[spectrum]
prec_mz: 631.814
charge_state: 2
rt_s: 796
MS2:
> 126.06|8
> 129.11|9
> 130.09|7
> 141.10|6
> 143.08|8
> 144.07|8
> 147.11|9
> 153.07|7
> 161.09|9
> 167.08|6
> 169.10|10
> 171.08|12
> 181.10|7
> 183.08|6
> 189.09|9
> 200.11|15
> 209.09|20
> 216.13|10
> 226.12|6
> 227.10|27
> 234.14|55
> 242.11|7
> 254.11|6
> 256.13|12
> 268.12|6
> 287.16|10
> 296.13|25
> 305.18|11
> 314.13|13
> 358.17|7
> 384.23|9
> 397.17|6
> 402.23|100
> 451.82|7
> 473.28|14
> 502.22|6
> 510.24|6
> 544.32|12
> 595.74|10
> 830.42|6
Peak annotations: y1+ +K at 147.11; y2+ +S at 234.14; y3+ +A at 305.18; y4+ +P at 402.23; y5+ +A at 473.28; y6+ +A at 544.32; y9+ +SAQ at 830.42; b1+ +[+42.0106]-T at 144.07; y2-H2O+ at 216.13; y4-H2O+ at 384.23; b2-H2O+ at 227.10; b3-H2O+ at 314.13; b5-H2O+ at 502.22; int(AP-CO) at 141.10; int(AA) at 143.08; int(TS-CO) at 161.09; int(AP) at 169.10; int(TS) at 189.09; int(PAS) at 256.13; int(SAQA) at 358.17
Putative IDs: {"[+42.0106]-TTSTSAQAAPASK": "99%"}
Mods: acetylation on the N-terminus; Molecular formula: C51H87N15O22; Theoretical neutral mass: 1261.6150 Da; Share of listed intensity explained: 65%; Backbone bonds with an ion: 8 of 12; Protein's organism: Corynebacterium glutamicum; Neutral mass: 1261.613 Da; Order not fixed by the main ion series: T2-T4, S5-Q7

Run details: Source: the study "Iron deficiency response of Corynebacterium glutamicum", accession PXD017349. Sample organism: Corynebacterium glutamicum ATCC 13032. Enzymatic digestion was performed using trypsin. Spectrometer: TripleTOF 6600.